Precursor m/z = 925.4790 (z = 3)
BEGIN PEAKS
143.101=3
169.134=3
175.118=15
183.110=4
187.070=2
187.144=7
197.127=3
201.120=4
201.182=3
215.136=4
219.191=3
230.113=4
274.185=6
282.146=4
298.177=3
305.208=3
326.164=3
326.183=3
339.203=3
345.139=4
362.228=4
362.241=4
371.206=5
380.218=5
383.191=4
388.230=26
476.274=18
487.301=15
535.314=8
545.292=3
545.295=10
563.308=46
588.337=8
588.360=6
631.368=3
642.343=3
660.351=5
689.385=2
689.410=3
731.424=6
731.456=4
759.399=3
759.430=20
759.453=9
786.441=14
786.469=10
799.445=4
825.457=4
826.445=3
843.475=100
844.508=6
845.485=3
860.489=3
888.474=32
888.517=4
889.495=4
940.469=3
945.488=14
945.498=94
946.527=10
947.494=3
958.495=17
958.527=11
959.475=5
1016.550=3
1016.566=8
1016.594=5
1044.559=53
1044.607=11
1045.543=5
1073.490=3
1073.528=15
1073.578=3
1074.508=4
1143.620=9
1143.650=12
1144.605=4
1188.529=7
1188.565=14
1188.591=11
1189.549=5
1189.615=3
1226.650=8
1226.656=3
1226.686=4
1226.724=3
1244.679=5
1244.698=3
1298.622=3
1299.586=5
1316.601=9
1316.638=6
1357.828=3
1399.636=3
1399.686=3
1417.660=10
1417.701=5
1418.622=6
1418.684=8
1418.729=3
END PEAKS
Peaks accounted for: y1+ at 175.118, y2+ at 274.185, y3+ at 388.230, y4+ at 487.301, y5+ at 588.337, y6+ at 689.385, y7+ at 786.441, y8+ at 843.475, y9+ at 958.495, y10+ at 1073.528, y11+ at 1188.565, y12+ at 1316.601, y13+ at 1417.660, b1+ at 362.228, b2+ at 476.274, b3+ at 563.308, b4+ at 660.351, b5+ at 759.430, b6+ at 888.474, b7+ at 945.498, b8+ at 1044.559, b9+ at 1143.620, b10+ at 1244.679, y3-NH3+ at 371.206, y8-H2O+ at 825.457, y8-NH3+ at 826.445, y9-H2O+ at 940.469, y12-H2O+ at 1298.622, y12-NH3+ at 1299.586, y13-H2O+ at 1399.636, b3-H2O+ at 545.295, b4-H2O+ at 642.343, b10-H2O+ at 1226.656, a3+ at 535.314, a8+ at 1016.566, internal-PV-CO at 169.134, internal-EG at 187.070, internal-PV at 197.127, internal-TQ at 230.113, internal-TQD at 345.139, internal-PVEG at 383.191
Best match: [iTRAQ8plex]-GNSPVEGVVTLTQDDN[Deamidated]GPTTVNVR
ID confidence: 99%
Elemental formula: C109[13C]7H192N33[15N]O44
Mass error: +4.1 ppm
Backbone bonds with an ion: 23 of 23
Protein: Superoxide dismutase [Cu-Zn] (Ahy_A03g016970, A0A445E4U2)
Order not fixed by the main ion series: none

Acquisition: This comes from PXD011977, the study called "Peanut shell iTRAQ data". The sample was sourced from Arachis hypogaea. The sample: run type: fraction series; material: shell; extract: high-pH reversed-phase peptide fraction; itraq channels: mixed treatment conditions. The peptides come from proteins digested with trypsin. The instrument was TripleTOF 5600.